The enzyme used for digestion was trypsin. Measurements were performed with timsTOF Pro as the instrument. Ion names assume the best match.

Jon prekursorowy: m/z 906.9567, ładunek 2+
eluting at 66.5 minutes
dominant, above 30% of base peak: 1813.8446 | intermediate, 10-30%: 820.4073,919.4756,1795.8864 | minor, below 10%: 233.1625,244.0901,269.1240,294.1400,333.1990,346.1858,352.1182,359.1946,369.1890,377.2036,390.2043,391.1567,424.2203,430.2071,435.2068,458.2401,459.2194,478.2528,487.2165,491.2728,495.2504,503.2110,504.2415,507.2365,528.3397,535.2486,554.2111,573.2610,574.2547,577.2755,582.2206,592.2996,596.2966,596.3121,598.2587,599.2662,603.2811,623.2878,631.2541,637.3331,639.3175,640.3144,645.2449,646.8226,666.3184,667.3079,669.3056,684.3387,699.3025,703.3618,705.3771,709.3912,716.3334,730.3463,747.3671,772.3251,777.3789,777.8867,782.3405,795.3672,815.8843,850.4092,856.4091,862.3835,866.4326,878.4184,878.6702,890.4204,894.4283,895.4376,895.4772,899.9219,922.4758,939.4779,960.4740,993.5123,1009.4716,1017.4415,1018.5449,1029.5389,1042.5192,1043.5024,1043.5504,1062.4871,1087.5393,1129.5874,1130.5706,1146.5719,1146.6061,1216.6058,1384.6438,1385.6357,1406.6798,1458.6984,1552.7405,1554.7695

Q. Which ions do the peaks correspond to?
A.
377.20,y3+
478.25,y4+
592.30,y5+
705.38,y6+
820.41,y7+
919.48,y8+
1018.54,y9+
1146.61,y10+
1552.74,y13+
850.41,y14++
390.20,b3+
504.24,b4+
667.31,b5+
795.37,b6+
894.43,b7+
993.51,b8+
359.19,y3-H2O+
1129.59,y10-NH3+
646.82,y11-NH3++
1406.68,y12-NH3+
703.36,y12-H2O++
487.22,b4-NH3+
233.16,a2+
639.32,a5+

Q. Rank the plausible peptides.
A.
* LFENYQVVDLNTETK [99%]

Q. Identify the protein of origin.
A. L-aspartate oxidase (SAMN05444388_11231, A0A1M5TTA7), residues 151 to 165.

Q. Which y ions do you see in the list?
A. y3, y4, y5, y6, y7, y8, y9, y10, y13 and y14.

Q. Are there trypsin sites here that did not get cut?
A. Missed cleavages: none.

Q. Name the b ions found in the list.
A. b3, b4, b5, b6, b7 and b8.